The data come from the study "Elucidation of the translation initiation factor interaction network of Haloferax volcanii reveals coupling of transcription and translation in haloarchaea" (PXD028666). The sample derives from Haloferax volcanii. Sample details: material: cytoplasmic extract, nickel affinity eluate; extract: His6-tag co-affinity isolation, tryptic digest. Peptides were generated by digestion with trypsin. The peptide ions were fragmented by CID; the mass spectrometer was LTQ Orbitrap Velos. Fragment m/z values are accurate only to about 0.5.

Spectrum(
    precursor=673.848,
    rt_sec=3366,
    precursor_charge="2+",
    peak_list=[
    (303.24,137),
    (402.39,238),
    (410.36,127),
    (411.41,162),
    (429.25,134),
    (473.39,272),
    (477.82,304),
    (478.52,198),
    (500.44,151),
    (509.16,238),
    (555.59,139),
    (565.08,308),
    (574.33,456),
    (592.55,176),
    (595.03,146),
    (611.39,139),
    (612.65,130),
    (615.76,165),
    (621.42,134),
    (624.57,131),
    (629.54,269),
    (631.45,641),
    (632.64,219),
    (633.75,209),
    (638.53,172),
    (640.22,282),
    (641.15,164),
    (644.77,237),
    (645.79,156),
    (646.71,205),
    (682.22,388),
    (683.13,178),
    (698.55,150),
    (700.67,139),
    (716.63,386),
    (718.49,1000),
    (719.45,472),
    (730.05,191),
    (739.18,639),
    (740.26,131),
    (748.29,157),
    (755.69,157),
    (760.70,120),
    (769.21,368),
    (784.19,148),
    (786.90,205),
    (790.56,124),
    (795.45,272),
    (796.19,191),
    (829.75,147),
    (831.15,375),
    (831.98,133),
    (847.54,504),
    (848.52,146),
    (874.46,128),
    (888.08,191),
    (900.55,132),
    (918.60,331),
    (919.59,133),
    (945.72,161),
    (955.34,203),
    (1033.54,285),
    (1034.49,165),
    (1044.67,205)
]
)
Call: SLLDAESGTAVQR (99%)
Modifications: none
Chemical formula: C55H95N17O22
Monoisotopic mass: 1345.6838 Da
Matched intensity: 39%
Bonds covered: 8 of 12
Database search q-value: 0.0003
Source protein: Glutamate--cysteine ligase (gshA, D4GZN2)
Observed mass: 1345.681 Da
Explained peaks:
y(2) 303.24
y(3) 402.39
y(4) 473.39
y(6) 631.45
y(7) 718.49
y(8) 847.54
y(9) 918.60
y(10) 1033.54
b(4) 429.25
b(5) 500.44
b(6) 629.54
b(9) 874.46
b(11) 1044.67
y(9)-H2O 900.55
b(4)-H2O 411.41
b(6)-H2O 611.39
y(6) 13C 632.64
y(7) 13C 719.45
y(8) 13C 848.52
y(9) 13C 919.59
y(10) 13C 1034.49